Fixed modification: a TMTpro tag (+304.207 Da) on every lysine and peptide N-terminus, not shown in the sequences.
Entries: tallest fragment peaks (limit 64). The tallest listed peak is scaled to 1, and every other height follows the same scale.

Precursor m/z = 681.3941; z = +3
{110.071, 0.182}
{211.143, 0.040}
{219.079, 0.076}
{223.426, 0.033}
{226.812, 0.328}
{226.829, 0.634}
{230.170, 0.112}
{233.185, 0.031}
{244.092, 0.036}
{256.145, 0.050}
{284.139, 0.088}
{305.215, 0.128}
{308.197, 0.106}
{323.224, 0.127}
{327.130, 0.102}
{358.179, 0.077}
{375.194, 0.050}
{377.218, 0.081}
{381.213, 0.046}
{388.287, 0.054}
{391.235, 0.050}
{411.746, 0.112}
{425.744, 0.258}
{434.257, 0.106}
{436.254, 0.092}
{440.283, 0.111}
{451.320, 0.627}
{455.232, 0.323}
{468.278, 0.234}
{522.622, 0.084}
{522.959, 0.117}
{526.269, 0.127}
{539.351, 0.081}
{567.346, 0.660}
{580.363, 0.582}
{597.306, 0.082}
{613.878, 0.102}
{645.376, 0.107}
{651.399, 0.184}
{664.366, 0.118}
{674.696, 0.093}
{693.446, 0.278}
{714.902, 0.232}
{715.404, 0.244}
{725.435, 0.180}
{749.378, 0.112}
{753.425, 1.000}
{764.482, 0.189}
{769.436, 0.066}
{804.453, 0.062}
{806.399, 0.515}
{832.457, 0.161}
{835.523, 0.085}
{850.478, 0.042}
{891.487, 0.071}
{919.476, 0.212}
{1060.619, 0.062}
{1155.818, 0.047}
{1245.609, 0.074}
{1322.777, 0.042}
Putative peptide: YVWPPLM[Oxidation]AAIEK
Match confidence: confident, 99%
Modifications: oxidation on M7; Molecular formula: C85[13C]14H154N16[15N]4O23S; Calculated monoisotopic mass: 2041.1568 Da; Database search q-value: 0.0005; Measured neutral mass: 2041.160 Da; Stretches of unproven order: P5-L6
Interpreted peaks:
211.14,internal PL
219.08,internal M[Oxidation]A
256.15,internal WP-CO
284.14,internal WP
305.22,whole tag
308.20,internal PPL
358.18,internal PLM[Oxidation]
440.28,a(1)
451.32,y(1)
455.23,internal PPLM[Oxidation]
468.28,b(1)
526.27,internal PPLM[Oxidation]A
539.35,a(2)
567.35,b(2)
580.36,y(2)
597.31,internal PPLM[Oxidation]AA
645.38,y(9)^2
693.45,y(3)
725.44,a(3)
753.43,b(3)
764.48,y(4)
835.52,y(5)
850.48,b(4)
1060.62,b(6)

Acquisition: Digestion protease: trypsin. The experiment used Orbitrap Fusion Lumos as its mass spectrometer.